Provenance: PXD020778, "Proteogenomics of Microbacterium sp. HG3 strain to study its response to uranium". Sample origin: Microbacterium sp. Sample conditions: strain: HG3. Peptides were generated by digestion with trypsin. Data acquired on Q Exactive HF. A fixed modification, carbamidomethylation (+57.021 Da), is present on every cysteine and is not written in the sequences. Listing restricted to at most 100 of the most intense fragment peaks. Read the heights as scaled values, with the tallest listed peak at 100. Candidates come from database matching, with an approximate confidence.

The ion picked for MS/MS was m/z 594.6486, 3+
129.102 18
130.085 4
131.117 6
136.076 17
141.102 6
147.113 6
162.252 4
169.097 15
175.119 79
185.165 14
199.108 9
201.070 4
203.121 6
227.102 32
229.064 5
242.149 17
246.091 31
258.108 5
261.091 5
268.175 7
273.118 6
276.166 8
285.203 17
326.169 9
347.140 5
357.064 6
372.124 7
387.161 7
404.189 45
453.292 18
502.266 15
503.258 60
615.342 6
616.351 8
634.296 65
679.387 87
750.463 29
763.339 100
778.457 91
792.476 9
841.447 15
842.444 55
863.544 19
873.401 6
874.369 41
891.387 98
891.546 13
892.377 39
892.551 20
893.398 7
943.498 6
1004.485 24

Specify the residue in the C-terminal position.
Arginine [R].

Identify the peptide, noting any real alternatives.
KRPAPEVIQEMVNDR [99%]

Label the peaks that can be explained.
175.119 y1; 404.189 y3; 503.258 y4; 634.296 y5; 763.339 y6; 1004.485 y8; 285.203 b2; 453.292 b4; 679.387 b6; 778.457 b7; 891.546 b8; 273.118 y2-NH3; 387.161 y3-NH3; 874.369 y7-NH3; 268.175 b2-NH3; 750.463 a7; 863.544 a8; 141.102 internal-PA-CO; 169.097 internal-PA; 199.108 internal-PE-CO; 227.102 internal-PE; 242.149 internal-IQ; 258.108 internal-QE; 261.091 internal-EM; 326.169 internal-PEV

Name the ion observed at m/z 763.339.
mz=763.339; ion=y6; description=the last 6 residues (EMVNDR), charge 1+

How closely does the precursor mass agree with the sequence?
Error in ppm: -0.8 (calculated m/z 594.6491).